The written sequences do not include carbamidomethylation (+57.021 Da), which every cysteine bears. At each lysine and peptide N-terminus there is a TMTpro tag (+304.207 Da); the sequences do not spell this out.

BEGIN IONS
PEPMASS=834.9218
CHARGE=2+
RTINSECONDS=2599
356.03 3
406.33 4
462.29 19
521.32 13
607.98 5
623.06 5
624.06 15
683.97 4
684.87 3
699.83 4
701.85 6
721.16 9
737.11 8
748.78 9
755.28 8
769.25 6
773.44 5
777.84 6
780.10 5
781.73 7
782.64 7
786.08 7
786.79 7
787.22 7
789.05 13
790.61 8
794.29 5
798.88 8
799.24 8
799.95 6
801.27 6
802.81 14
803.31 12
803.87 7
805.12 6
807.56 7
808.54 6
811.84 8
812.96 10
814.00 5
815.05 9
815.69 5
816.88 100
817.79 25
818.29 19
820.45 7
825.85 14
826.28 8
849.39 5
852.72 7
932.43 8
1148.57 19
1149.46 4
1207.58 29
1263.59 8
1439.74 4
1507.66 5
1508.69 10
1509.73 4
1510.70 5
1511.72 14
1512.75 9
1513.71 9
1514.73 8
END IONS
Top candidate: TDAQETAADSSLR - fairly high
Modified residues: only the fixed ones; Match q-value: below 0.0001; Order not shown by the fragments: A3-E5, T6-D9, S10-R13
Interpreted peaks:
| m/z | ion |
|---|---|
| 406.33 | b1 |
| 462.29 | y4 |
| 521.32 | b2 |
| 803.31 | y8-NH3 |
| 820.45 | y8 |
| 825.85 | parent-H2O 2+ |
| 849.39 | b5 |
| 932.43 | b6-H2O or y9-NH3 |
| 1148.57 | y11 |
| 1149.46 | y11 isotope |
| 1207.58 | b9 |
| 1263.59 | y12 |

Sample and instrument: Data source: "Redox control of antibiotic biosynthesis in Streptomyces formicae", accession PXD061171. The specimen is from Streptomyces formicae. Proteins were digested with trypsin. Fragmentation: CID; instrument: Orbitrap Eclipse. Fragments were measured at unit resolution, so match them within 0.5 m/z.